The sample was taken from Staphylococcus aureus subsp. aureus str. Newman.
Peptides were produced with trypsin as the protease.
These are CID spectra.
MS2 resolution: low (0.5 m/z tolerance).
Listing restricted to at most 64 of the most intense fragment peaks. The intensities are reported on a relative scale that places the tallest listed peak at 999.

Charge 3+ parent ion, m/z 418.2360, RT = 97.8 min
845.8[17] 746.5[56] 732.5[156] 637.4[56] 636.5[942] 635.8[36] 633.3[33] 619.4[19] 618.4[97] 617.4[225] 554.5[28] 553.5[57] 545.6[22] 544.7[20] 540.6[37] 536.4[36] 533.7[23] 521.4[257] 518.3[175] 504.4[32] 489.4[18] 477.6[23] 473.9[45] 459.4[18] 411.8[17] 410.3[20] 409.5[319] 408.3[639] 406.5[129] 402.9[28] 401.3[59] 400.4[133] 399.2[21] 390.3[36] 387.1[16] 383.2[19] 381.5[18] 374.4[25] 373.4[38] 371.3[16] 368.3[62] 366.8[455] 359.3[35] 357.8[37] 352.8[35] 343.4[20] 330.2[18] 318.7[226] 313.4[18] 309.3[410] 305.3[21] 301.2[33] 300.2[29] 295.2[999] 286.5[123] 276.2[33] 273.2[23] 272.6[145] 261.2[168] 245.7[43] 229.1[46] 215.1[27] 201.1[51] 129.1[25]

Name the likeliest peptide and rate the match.
FKELVDLFNK, probability 0.99

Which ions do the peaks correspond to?
261.2 [y2], 276.2 [b2], 309.3 [b5++], 318.7 [y5++], 366.8 [b6++], 368.3 [y6++], 390.3 [y3-H2O], 408.3 [y3], 518.3 [b4], 521.4 [y4], 553.5 [y9++], 617.4 [b5], 618.4 [b5 M+1], 636.5 [y5], 637.4 [y5 M+1], 732.5 [b6]

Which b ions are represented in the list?
b2, b4, b5 and b6.

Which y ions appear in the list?
y2, y3, y4, y5, y6 and y9.

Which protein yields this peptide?
non-specific protein-tyrosine kinase (capB, A0A0H3K5M2), residues 143 to 152.

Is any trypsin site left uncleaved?
Cleavage did not occur after K2; the total is 1.